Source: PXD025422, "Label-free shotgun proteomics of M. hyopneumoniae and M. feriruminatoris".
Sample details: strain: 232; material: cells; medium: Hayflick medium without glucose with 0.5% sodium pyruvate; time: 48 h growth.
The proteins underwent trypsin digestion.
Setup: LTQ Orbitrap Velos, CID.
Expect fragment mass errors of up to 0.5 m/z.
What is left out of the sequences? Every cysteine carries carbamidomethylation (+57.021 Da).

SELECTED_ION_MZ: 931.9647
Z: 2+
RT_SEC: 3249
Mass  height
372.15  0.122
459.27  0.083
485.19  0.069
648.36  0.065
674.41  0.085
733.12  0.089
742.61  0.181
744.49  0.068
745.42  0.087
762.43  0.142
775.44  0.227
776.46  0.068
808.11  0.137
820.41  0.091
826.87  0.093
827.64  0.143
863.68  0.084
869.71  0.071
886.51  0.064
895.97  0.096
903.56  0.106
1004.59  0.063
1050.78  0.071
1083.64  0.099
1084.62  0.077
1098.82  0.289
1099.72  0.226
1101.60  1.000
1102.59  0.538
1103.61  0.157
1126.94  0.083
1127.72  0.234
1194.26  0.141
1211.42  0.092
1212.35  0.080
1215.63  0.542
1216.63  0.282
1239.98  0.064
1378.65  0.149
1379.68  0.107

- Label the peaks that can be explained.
  b3 or y3 at 372.15, y4 at 459.27, b4 at 485.19, b5 at 648.36, y6 at 674.41, b6-H2O at 744.49, b6-NH3 at 745.42, b6 at 762.43, y7 at 775.44, y7 isotope at 776.46, y8-NH3 at 886.51, y8 at 903.56, y9 at 1004.59, y10-H2O at 1083.64, y10 at 1101.60, y10 isotope at 1102.59, y11 at 1215.63, y11 isotope at 1216.63, y12 at 1378.65, y12 isotope at 1379.68

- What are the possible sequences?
  LEELYNPTQTSQSPQK (confidence 0.99)